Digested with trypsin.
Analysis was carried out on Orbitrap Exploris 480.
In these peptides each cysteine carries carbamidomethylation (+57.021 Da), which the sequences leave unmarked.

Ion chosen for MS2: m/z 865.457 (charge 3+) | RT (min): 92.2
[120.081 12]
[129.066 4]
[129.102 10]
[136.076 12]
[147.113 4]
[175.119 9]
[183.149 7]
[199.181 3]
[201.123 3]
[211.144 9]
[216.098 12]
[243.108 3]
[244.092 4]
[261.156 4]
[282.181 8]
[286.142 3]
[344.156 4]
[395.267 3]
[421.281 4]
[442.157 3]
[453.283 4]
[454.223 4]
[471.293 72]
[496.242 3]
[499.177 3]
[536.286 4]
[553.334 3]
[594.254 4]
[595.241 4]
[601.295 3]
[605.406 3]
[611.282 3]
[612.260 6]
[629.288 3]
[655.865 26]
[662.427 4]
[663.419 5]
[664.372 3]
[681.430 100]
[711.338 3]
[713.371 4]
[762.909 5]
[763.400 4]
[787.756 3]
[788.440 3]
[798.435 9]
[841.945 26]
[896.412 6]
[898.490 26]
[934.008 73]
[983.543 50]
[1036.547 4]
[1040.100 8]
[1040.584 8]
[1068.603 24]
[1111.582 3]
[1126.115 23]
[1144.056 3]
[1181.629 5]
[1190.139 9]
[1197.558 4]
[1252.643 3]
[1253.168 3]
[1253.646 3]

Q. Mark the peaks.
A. 175.119 is y1 +R; 536.286 is y4 +PTY; 655.865 is y11²⁺; 713.371 is y12²⁺ +D; 762.909 is y13²⁺ +V; 798.435 is y14²⁺ +A; 841.945 is y15²⁺ +S; 898.490 is y16²⁺ +L; 934.008 is y17²⁺ +A; 983.543 is y18²⁺ +V; 1040.100 is y19²⁺ +L; 1068.603 is y20²⁺ +G; 1126.115 is y21²⁺ +D; 1190.139 is y22²⁺ +Q; 216.098 is b2 +TN; 344.156 is b3 +Q; 629.288 is b6 +DGL; 788.440 is y6-NH3; 1036.547 is y8-NH3; 1181.629 is y22-NH3²⁺; 442.157 is b4-NH3; 499.177 is b5-NH3; 611.282 is b6-H2O; 612.260 is b6-NH3; 711.338 is b7-NH3; 601.295 is a6; 201.123 is internal LS; 243.108 is internal NQ; 244.092 is internal QD; 286.142 is internal DGL; 120.081 is Imm-F; 136.076 is Imm-Y

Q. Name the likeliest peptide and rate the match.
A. TNQDGLVALSAVDSGLFTLRPTYR - very high, 99%

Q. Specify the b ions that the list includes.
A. b2, b3 and b6.

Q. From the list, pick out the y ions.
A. y1, y4, y11, y12, y13, y14, y15, y16, y17, y18, y19, y20, y21 and y22.

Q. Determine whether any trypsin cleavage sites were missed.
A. Missed sites: 0.

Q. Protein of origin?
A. Complement component 5 (A0A8P4K0Z8), residues 635 to 658 (shared; other genes: 2).